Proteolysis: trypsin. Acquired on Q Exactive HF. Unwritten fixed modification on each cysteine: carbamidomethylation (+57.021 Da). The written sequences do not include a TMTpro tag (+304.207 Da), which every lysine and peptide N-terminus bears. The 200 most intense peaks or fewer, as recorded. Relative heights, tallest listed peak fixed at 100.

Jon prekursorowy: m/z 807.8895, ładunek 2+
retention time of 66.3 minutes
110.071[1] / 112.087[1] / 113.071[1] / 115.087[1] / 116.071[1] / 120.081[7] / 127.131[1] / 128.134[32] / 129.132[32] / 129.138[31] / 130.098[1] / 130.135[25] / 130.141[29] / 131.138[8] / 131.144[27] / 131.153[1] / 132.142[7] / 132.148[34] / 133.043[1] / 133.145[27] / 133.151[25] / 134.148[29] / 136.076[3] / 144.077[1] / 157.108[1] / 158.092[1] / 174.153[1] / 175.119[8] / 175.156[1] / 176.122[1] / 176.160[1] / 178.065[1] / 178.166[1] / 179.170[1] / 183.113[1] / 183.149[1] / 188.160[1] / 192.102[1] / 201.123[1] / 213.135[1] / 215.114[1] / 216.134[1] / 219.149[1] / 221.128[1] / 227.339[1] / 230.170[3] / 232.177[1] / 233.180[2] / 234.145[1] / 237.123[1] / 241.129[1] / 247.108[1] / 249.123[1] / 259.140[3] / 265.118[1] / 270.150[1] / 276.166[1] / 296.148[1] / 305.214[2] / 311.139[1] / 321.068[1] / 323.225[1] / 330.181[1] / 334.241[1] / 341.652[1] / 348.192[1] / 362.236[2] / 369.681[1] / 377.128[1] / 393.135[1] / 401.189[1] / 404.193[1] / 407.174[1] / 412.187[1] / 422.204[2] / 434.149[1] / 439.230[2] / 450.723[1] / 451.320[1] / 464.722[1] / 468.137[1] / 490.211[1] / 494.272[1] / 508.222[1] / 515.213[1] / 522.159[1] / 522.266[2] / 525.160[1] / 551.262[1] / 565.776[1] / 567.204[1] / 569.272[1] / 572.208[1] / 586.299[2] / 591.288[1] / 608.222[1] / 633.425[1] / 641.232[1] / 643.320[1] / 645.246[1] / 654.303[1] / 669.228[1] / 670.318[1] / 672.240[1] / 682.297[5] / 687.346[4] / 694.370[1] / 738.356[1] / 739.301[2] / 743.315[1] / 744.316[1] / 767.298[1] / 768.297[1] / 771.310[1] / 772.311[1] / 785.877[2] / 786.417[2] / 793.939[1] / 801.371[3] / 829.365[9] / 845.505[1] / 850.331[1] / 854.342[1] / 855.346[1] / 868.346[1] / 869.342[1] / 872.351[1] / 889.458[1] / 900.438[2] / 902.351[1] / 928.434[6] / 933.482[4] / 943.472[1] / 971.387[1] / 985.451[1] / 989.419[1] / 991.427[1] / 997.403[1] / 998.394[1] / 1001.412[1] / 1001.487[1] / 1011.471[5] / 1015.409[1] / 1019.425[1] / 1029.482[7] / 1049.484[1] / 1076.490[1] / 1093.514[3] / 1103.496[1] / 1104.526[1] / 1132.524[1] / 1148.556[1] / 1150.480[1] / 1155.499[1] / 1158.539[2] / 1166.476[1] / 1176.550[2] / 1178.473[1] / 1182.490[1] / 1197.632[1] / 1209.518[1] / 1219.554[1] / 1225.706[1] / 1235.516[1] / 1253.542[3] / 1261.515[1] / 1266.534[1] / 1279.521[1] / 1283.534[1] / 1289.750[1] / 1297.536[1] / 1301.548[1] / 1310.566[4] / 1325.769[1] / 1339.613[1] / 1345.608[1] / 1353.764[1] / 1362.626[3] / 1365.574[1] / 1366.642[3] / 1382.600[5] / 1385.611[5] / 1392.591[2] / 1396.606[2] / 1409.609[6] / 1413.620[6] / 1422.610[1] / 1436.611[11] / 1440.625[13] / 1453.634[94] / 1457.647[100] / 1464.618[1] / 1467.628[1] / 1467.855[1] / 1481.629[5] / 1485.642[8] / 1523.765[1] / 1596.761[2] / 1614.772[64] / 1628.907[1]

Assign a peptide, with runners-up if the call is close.
1) GCCFVTFYTR, probability 99%

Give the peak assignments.
ion	m/z
precursor	1614.772
tag reporter	132.148
tag reporter	128.134
tag reporter	129.132
tag reporter	129.138
tag reporter	130.141
tag reporter	134.148
tag reporter	133.145
tag reporter	131.144
tag reporter	133.151
tag reporter	130.135
b4	829.365
tag reporter	131.138
y1	175.119
b6	1029.482
tag reporter	132.142
F immonium	120.081
b5	928.434
b3	682.297
b6-H2O	1011.471
y7	933.482
y5	687.346
y8	1093.514
y2-NH3	259.140
y9	1253.542
a4	801.371
Y immonium	136.076
y4	586.299
b7	1176.550
y6	786.417
y3-NH3	422.204
b1	362.236
b7-H2O	1158.539
b2	522.266
y3	439.230
a5	900.438
intact tag	305.214
y2	276.166
y1-NH3	158.092
a3	654.303
b8	1339.613
R-NH3 immonium	112.087
a7	1148.556
a2	494.272
y4-NH3	569.272
y5-NH3	670.318
a6	1001.487
C(cam) immonium	133.043
tag reporter	127.131
a1	334.241
y1-H2O	157.108
y1 M+1	176.122
y8-NH3	1076.490

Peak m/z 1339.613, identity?
m/z 1339.613 represents b8, namely the first 8 residues (GCCFVTFY), charge 1+.

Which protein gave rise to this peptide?
CUGBP Elav-like family member 1 (Celf1, Q4QQT3), residues 60 to 69; the same sequence is also encoded elsewhere (other genes: 1).

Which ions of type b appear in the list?
b1, b2, b3, b4, b5, b6, b7 and b8.